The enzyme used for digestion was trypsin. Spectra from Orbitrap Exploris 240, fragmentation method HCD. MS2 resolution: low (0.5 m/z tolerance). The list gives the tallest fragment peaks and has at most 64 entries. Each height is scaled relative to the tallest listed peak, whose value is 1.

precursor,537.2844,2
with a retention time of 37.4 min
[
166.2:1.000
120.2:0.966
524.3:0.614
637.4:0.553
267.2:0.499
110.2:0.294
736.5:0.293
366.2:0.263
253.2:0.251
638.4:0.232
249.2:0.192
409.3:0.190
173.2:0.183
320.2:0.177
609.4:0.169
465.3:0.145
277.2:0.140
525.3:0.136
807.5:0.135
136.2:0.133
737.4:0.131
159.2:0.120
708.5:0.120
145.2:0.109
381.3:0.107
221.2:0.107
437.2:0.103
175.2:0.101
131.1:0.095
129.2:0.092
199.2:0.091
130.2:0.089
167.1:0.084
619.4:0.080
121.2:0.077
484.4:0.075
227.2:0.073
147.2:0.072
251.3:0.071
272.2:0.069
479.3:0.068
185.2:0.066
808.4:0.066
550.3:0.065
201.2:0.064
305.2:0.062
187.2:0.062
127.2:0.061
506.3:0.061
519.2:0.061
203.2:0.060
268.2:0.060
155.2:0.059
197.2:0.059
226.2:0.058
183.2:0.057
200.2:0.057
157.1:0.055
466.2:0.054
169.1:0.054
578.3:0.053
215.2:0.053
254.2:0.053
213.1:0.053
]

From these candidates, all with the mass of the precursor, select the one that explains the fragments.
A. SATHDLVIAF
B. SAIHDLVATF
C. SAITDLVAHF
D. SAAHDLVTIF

The answer is SAIHDLVATF, option B. Count the b and y ions that match: 2 for A, 11 for B, 3 for C and 3 for D.

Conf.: 99%
Marked peaks: 166.2 y1+ +F, 267.2 y2+ +T, 437.2 y4+ +VA, 550.3 y5+ +L, 159.2 b2+ +SA, 272.2 b3+ +I, 409.3 b4+ +H, 524.3 b5+ +D, 637.4 b6+ +L, 736.5 b7+ +V, 807.5 b8+ +A, 249.2 y2-H2O+, 320.2 y3-H2O+, 506.3 b5-H2O+, 619.4 b6-H2O+, 131.1 a2+, 381.3 a4+, 609.4 a6+, 708.5 a7+, 110.2 imm(H), 120.2 imm(F), 525.3 b5+ 13C, 638.4 b6+ 13C, 737.4 b7+ 13C, 808.4 b8+ 13C